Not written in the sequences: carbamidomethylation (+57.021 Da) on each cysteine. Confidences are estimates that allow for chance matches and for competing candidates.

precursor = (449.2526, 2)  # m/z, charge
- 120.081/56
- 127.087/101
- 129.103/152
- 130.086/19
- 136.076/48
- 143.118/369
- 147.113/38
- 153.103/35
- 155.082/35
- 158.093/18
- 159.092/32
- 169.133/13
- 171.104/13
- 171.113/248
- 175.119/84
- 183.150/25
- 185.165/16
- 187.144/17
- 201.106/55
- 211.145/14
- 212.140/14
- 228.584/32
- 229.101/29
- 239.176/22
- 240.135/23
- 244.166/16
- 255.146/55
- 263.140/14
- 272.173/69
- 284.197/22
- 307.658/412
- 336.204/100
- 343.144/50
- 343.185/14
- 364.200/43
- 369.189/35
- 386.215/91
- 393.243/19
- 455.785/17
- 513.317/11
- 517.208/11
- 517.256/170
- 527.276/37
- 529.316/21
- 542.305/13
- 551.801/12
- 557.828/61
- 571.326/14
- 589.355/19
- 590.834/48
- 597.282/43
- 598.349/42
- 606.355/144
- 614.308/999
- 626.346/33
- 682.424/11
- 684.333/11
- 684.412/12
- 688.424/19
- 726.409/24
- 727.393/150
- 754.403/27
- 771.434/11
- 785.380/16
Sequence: GILPMNPR
Match probability: 99%
Modifications: none; Formula: C39H68N12O10S; Matched intensity: 68%; Backbone bonds with an ion: 6 of 7; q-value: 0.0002; Protein's organism: Homo sapiens; Residues whose order the peaks leave open: G1-I2
Explained peaks: 143.118 = a2 | 153.103 = b2-18 | 158.093 = y1-17 | 171.113 = b2 | 175.119 = y1 | 183.150 = LP-28 internal | 201.106 = PM-28 internal | 211.145 = LP internal | 229.101 = PM internal | 255.146 = y2-17 | 272.173 = y2 | 284.197 = b3 | 307.658 = y5^2+ | 343.144 = PMN internal | 364.200 = y6^2+ | 369.189 = y3-17 | 386.215 = y3 | 517.256 = y4 | 597.282 = y5-17 | 614.308 = y5 | 727.393 = y6

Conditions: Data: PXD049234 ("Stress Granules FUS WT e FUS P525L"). The sample material stems from Homo sapiens. Experimental condition: material: stress granule immunoprecipitate; genotype: FUS wild type; treatment: anti-GFP pull-down (GFP-G3BP1); stress: sodium arsenite 0.5 mM. Enzyme used for proteolysis: trypsin. Spectra were acquired by HCD fragmentation; the instrument was Orbitrap Exploris 480.